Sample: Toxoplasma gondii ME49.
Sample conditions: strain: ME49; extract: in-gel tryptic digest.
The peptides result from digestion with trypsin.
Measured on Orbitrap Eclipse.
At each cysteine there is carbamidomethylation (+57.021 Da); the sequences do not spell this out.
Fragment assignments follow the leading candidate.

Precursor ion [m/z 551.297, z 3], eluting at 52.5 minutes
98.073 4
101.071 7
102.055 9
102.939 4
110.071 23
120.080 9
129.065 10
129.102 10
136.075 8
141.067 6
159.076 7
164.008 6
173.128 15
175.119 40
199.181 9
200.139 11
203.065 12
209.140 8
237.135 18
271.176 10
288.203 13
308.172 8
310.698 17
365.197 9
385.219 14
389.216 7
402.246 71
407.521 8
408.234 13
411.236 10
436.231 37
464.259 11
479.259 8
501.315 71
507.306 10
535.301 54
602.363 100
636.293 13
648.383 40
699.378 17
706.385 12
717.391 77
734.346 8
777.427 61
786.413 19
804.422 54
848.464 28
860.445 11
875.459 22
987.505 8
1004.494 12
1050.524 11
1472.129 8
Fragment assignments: 175.119 = y1 | 288.203 = y2 | 402.246 = y3 | 501.315 = y4 | 602.363 = y5 | 717.391 = y6 | 804.422 = y7 | 875.459 = y8 | 1004.494 = y9 | 129.065 = b2 | 436.231 = b5 | 535.301 = b6 | 648.383 = b7 | 777.427 = b8 | 389.216 = b8++ | 848.464 = b9 | 1050.524 = b11 | 271.176 = y2-NH3 | 385.219 = y3-NH3 | 699.378 = y6-H2O | 786.413 = y7-H2O | 101.071 = a2 | 408.234 = a5 | 507.306 = a6 | 141.067 = int AS-H2O | 159.076 = int AS | 203.065 = int SD | 209.140 = int VH-CO | 237.135 = int VH | 308.172 = int AVH | 365.197 = int GAVH | 479.259 = int HVLE | 102.055 = Imm-E | 110.071 = Imm-H
Interpretation: AGAVHVLEASDTVNIR
ID confidence: near certain
Modified residues: none; Chemical formula: C70H118N22O24; Matched intensity: 83%; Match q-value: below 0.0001; From protein: Myosin F (TGME49_278870, A0A125YRU2); Order not fixed by the main ion series: A1-G2, A3-H5